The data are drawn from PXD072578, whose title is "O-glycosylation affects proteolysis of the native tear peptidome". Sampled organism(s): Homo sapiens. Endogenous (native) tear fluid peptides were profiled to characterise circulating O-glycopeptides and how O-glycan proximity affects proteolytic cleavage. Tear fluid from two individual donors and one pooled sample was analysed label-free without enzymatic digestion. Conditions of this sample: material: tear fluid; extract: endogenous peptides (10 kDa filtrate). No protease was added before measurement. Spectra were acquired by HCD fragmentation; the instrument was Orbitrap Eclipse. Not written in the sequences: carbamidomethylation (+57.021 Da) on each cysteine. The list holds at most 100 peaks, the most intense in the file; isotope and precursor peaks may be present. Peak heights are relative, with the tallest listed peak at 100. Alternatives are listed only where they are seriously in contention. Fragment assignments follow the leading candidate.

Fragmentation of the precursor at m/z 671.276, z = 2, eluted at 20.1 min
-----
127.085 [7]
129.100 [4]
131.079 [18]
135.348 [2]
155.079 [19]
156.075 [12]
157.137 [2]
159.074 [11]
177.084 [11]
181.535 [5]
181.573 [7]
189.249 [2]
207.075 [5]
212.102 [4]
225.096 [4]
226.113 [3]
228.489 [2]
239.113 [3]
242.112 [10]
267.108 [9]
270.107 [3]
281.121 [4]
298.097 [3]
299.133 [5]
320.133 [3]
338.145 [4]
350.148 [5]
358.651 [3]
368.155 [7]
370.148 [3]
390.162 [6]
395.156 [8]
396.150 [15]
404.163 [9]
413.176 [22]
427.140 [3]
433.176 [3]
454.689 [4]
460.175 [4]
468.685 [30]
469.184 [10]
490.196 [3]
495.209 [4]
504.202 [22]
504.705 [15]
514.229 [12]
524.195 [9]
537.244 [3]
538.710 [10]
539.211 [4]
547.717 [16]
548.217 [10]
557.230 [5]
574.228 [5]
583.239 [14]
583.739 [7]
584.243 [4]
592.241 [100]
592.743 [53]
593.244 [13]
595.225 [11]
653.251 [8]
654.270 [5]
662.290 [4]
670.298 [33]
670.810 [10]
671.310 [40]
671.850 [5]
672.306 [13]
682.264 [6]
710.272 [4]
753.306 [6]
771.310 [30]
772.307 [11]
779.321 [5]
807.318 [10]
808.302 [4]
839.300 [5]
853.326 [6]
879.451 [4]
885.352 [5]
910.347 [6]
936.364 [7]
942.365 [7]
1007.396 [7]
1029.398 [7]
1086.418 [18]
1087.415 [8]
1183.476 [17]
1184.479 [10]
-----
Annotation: y(2) at 177.084, y(5) at 514.229, y(7) at 771.310, y(8) at 885.352, y(9) at 942.365, y(10) at 1029.398, y(11) at 1086.418, y(12) at 1183.476, y(12)++ at 592.241, b(2) at 159.074, b(11)++ at 547.717, b(12)++ at 583.239, y(7)-H2O at 753.306, b(11)-H2O++ at 538.710, b(12)-H2O++ at 574.228, a(2) at 131.079, PG-CO internal at 127.085, PG internal at 155.079, NP internal at 212.102, HE-CO internal at 239.113, PGS internal at 242.112, HE internal at 267.108, CH internal at 298.097, PGSG internal at 299.133, HEA-H2O internal at 320.133, HEA internal at 338.145, PGSGN internal at 413.176, CHE internal at 427.140, PCHEA internal at 595.225, PCHEAS internal at 682.264, b(11)-H2O++ isotope at 539.211, b(11)++ isotope at 548.217, b(12)++ isotope at 583.739, b(12)++ 2nd isotope at 584.243, y(12)++ isotope at 592.743, y(12)++ 2nd isotope at 593.244, y(7) isotope at 772.307, y(11) isotope at 1087.415, y(12) isotope at 1184.479
Potential peptides:
* SAPGSGNPCHEASA 99%
Chemical formula: C52H80N18O22S
Theoretical neutral mass: 1340.5415 Da
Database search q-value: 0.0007
Protein match: Dermcidin (DCD, P81605)
Taxon: Homo sapiens
Order not fixed by the main ion series: S1-A2, P8-C9, H10-E11, S13-A14